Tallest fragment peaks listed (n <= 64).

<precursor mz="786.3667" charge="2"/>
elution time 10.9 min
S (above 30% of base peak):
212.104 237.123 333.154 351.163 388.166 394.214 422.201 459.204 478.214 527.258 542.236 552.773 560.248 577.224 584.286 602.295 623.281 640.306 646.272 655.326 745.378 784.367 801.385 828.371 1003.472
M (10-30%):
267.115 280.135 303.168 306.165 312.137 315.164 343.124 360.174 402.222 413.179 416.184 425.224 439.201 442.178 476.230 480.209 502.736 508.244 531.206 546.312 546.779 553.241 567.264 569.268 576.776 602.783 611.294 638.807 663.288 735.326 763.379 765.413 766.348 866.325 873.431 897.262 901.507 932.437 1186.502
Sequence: MANAATIAGMAFANAF
ID confidence: 0.99
Molecular formula: C69H106N18O20S2
Precursor mass error: -5.3 ppm
Intensity explained: 40%
Bond coverage: 10 of 15
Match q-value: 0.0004
Species: Acetivibrio thermocellus
Specificity: one end was not made by the enzyme
Fragment matches:
- y2, 237.123
- y3, 351.163
- y4, 422.201
- y5, 569.268
- y6, 640.306
- y8, 828.371
- b4, 388.166
- b5, 459.204
- b6, 560.248
- b9, 801.385
- b10, 932.437
- b11, 1003.472
- y3-18, 333.154
- y6-17, 623.281
- b5-17, 442.178
- b6-18, 542.236
- b7-18, 655.326
- b9-17, 784.367

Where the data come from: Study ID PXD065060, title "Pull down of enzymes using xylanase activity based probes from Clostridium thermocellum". Species: Acetivibrio thermocellus DSM 2360. Conditions of this sample: strain: DSM 2360; material: secretome; medium: MTC medium with cellobiose. The peptides result from digestion with trypsin. What were the spectra measured on? timsTOF HT.